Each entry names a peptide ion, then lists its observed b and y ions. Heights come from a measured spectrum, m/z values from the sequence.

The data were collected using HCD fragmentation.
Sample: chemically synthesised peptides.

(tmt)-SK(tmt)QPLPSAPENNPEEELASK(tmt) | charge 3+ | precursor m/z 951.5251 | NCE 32
317.202, 3.0 "b1"
337.734, 2.0 "b2^2"
376.276, 23.0 "y1"
401.763, 22.0 "b3^2"
450.289, 9.0 "b4^2"
463.308, 48.0 "y2"
506.831, 100.0 "b5^2"
534.345, 59.0 "y3"
555.358, 5.0 "b6^2"
566.308, 19.0 "y8^2"
598.874, 46.0 "b7^2"
623.330, 1.0 "y9^2"
634.392, 89.0 "b8^2"
647.429, 41.0 "y4"
674.460, 8.0 "b2"
682.919, 3.0 "b9^2"
747.440, 23.0 "b10^2"
776.472, 29.0 "y5"
793.399, 30.0 "y12^2"
802.519, 29.0 "b3"
804.461, 29.0 "b11^2"
828.918, 5.0 "y13^2"
861.483, 66.0 "b12^2"
905.514, 30.0 "y6"
910.009, 3.0 "b13^2"
920.960, 15.0 "y15^2"
974.531, 10.0 "b14^2"
1012.656, 56.0 "b5"
1026.028, 3.0 "y17^2"
1034.557, 12.0 "y7"
1039.052, 12.0 "b15^2"
1090.058, 2.0 "y18^2"
1103.573, 16.0 "b16^2"
1131.609, 80.0 "y8"
1160.115, 7.0 "b17^2"
1195.634, 6.0 "b18^2"
1196.740, 15.0 "b7"
1239.150, 2.0 "b19^2"
1245.652, 11.0 "y9"
1267.777, 45.0 "b8"
1359.695, 7.0 "y10"
1488.738, 3.0 "y11"
1493.873, 4.0 "b10"
1585.791, 20.0 "y12"
1607.916, 6.0 "b11"
1656.828, 3.0 "y13"
1721.959, 8.0 "b12"
1743.860, 2.0 "y14"
1840.913, 6.0 "y15"

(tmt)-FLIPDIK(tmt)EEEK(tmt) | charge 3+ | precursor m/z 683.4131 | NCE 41
376.276, 19.0 "y1"
377.239, 72.0 "b1"
490.323, 100.0 "b2"
505.318, 14.0 "y2"
560.834, 7.0 "y5^2"
603.407, 49.0 "b3"
617.376, 45.0 "y6^2"
634.361, 15.0 "y3"
643.418, 3.0 "b7^2"
674.890, 3.0 "y7^2"
707.939, 2.0 "b8^2"
723.416, 44.0 "y8^2"
763.404, 15.0 "y4"
772.460, 3.0 "b9^2"
779.958, 7.0 "y9^2"
815.486, 20.0 "b5"
836.500, 4.0 "y10^2"
836.982, 4.0 "b10^2"
928.570, 3.0 "b6"
1120.661, 3.0 "y5"
1233.745, 3.0 "y6"
1348.772, 1.0 "y7"
1445.825, 13.0 "y8"

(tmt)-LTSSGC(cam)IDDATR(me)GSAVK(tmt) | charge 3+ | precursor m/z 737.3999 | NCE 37
343.254, 36.0 "b1"
376.276, 26.0 "y1"
430.779, 2.0 "y6^2"
444.302, 16.0 "b2"
475.344, 12.0 "y2"
481.303, 2.0 "y7^2"
516.822, 100.0 "y8^2"
531.334, 8.0 "b3"
546.381, 10.0 "y3"
574.335, 67.0 "y9^2"
618.366, 9.0 "b4"
631.849, 4.0 "y10^2"
633.413, 11.0 "y4"
675.387, 9.0 "b5"
688.391, 4.0 "y11^2"
690.435, 39.0 "y5"
760.882, 3.0 "b12^2"
768.406, 3.0 "y12^2"
789.393, 1.0 "b13^2"
796.917, 7.0 "y13^2"
835.418, 19.0 "b6"
840.433, 8.0 "y14^2"
868.428, 4.0 "b15^2"
883.949, 13.0 "y15^2"
917.962, 5.0 "b16^2"
934.473, 35.0 "y16^2"
948.502, 5.0 "b7"
1032.636, 3.0 "y8"
1063.529, 19.0 "b8"
1147.663, 2.0 "y9"
1178.556, 22.0 "b9"
1249.593, 3.0 "b10"
1350.641, 3.0 "b11"

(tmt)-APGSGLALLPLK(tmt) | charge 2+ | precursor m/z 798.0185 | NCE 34
301.207, 74.0 "b1"
376.276, 25.0 "y1"
398.260, 2.0 "b2"
455.282, 4.0 "b3"
489.360, 2.0 "y2"
542.314, 4.0 "b4"
586.413, 100.0 "y3"
599.335, 5.0 "b5"
647.918, 19.0 "y11^2"
699.497, 21.0 "y4"
712.419, 10.0 "b6"
783.456, 16.0 "b7"
812.581, 9.0 "y5"
883.618, 8.0 "y6"
896.540, 20.0 "b8"
996.702, 1.0 "y7"
1009.624, 26.0 "b9"
1053.723, 3.0 "y8"
1140.755, 2.0 "y9"
1197.777, 1.0 "y10"
1219.761, 3.0 "b11"
1294.830, 21.0 "y11"

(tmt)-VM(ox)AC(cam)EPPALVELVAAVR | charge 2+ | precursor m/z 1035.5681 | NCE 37
175.119, 55.0 "y1"
274.187, 6.0 "y2"
329.239, 91.0 "b1"
345.224, 9.0 "y3"
416.262, 13.0 "y4"
476.274, 18.0 "b2"
515.330, 9.0 "y5"
547.311, 7.0 "b3"
617.880, 6.0 "y12^2"
628.414, 35.0 "y6"
707.342, 10.0 "b4"
757.457, 10.0 "y7"
836.384, 30.0 "b5"
856.525, 9.0 "y8"
871.452, 3.0 "y16^2"
933.437, 2.0 "b6"
969.609, 6.0 "y9"
1040.646, 5.0 "y10"
1101.527, 7.0 "b8"
1137.699, 19.0 "y11"
1214.611, 3.0 "b9"
1234.752, 100.0 "y12"
1363.794, 12.0 "y13"
1523.825, 8.0 "y14"
1594.862, 11.0 "y15"

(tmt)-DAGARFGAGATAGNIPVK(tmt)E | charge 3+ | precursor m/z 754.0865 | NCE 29
345.197, 11.0 "b1"
350.701, 4.0 "b5^2"
351.223, 20.0 "y4^2"
407.765, 2.0 "y5^2"
416.234, 2.0 "b2"
452.746, 1.0 "b7^2"
505.318, 18.0 "y2"
516.775, 2.0 "b9^2"
552.293, 3.0 "b10^2"
602.817, 8.0 "b11^2"
604.387, 6.0 "y3"
638.336, 10.0 "b12^2"
666.847, 13.0 "b13^2"
701.440, 97.0 "y4"
723.868, 100.0 "b14^2"
780.410, 51.0 "b15^2"
814.524, 5.0 "y5"
828.936, 2.0 "b16^2"
878.471, 3.0 "b17^2"
904.484, 2.0 "b7"
923.013, 2.0 "y17^2"
928.567, 2.0 "y6"
958.531, 10.0 "y18^2"
985.588, 5.0 "y7"
1056.625, 3.0 "y8"
1103.579, 1.0 "b10"
1157.673, 1.0 "y9"
1332.686, 1.0 "b13"
1446.729, 4.0 "b14"
1559.813, 3.0 "b15"
1560.858, 2.0 "y14"

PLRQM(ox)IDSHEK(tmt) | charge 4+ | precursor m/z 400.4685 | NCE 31
184.126, 3.0 "b3^2"
211.144, 3.0 "b2"
248.156, 7.0 "b4^2"
253.163, 4.0 "y2^2"
321.692, 33.0 "y3^2"
365.208, 55.0 "y4^2"
367.245, 5.0 "b3"
376.276, 80.0 "y1"
422.722, 13.0 "y5^2"
435.729, 15.0 "b7^2"
463.577, 12.0 "y9^3"
479.264, 12.0 "y6^2"
501.271, 41.0 "y10^3"
505.318, 100.0 "y2"
729.409, 3.0 "y4"
844.436, 4.0 "y5"
870.450, 4.0 "b7"
957.482, 2.0 "b8"

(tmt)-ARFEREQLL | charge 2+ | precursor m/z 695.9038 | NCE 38
132.102, 15.1 "y1"
245.186, 24.5 "y2"
301.207, 22.6 "b1"
367.213, 11.3 "b4^2"
445.264, 62.3 "b5^2"
457.308, 24.5 "b2"
509.785, 90.6 "b6^2"
545.804, 9.4 "y8^2"
573.815, 100.0 "b7^2"
604.377, 7.6 "b3"
630.357, 77.3 "b8^2"
658.388, 67.9 "y5"
733.419, 45.3 "b4"
787.431, 13.2 "y6"
934.499, 37.7 "y7"

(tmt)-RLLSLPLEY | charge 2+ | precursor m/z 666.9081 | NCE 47
182.081, 54.0 "y1"
311.124, 3.0 "y2"
350.239, 75.0 "b4^2"
386.271, 49.0 "b1"
406.781, 37.0 "b5^2"
455.308, 50.0 "b6^2"
499.355, 14.0 "b2"
511.850, 8.0 "b7^2"
521.261, 2.0 "y4"
612.439, 30.0 "b3"
699.471, 100.0 "b4"
812.556, 61.0 "b5"
909.608, 5.0 "b6"
1022.692, 4.0 "b7"

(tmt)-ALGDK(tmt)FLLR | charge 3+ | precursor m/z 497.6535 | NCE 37
175.119, 100.0 "y1"
288.203, 6.0 "y2"
301.207, 23.0 "b1"
401.287, 5.0 "y3"
414.291, 13.0 "b2"
453.310, 76.0 "y5^2"
471.313, 5.0 "b3"
472.302, 70.0 "b5^2"
510.824, 5.0 "y6^2"
539.335, 13.0 "y7^2"
545.837, 94.0 "b6^2"
548.355, 5.0 "y4"
586.340, 49.0 "b4"
595.877, 25.0 "y8^2"
602.379, 88.0 "b7^2"
658.921, 46.0 "b8^2"
1077.662, 2.0 "y7"

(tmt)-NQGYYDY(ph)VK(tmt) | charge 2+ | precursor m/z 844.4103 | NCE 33
344.213, 68.0 "b1"
376.276, 100.0 "y1"
472.272, 55.0 "b2"
475.344, 21.0 "y2"
529.293, 35.0 "b3"
692.357, 53.0 "b4"
718.374, 80.0 "y3"
833.401, 29.0 "y4"
855.420, 24.0 "b5"
970.447, 80.0 "b6"
996.464, 39.0 "y5"
1159.527, 12.0 "y6"
1213.476, 20.0 "b7"
1216.549, 36.0 "y7"
1312.545, 22.0 "b8"

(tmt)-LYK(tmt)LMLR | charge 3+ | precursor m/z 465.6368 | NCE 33
175.119, 60.0 "y1"
288.203, 2.0 "y2"
343.254, 9.0 "b1"
419.243, 3.0 "y3"
432.291, 29.0 "b3^2"
445.296, 5.0 "y5^2"
488.833, 59.0 "b4^2"
506.318, 2.0 "b2"
526.828, 23.0 "y6^2"
532.328, 4.0 "y4"
554.354, 100.0 "b5^2"
610.896, 54.0 "b6^2"

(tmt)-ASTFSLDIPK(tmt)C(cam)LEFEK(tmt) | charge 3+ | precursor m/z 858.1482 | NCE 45
301.207, 40.0 "b1"
376.276, 34.0 "y1"
388.239, 32.0 "b2"
489.287, 37.0 "b3"
505.318, 13.0 "y2"
636.355, 29.0 "b4"
652.387, 19.0 "y3"
723.387, 36.0 "b5"
754.931, 6.0 "y8^2"
759.950, 2.0 "b10^2"
781.429, 11.0 "y4"
811.473, 2.0 "y9^2"
836.472, 10.0 "b6"
894.513, 6.0 "y5"
951.498, 100.0 "b7"
961.029, 1.0 "b13^2"
1054.544, 10.0 "y6"
1064.583, 9.0 "b8"
1161.635, 1.0 "b9"
1508.855, 3.0 "y8"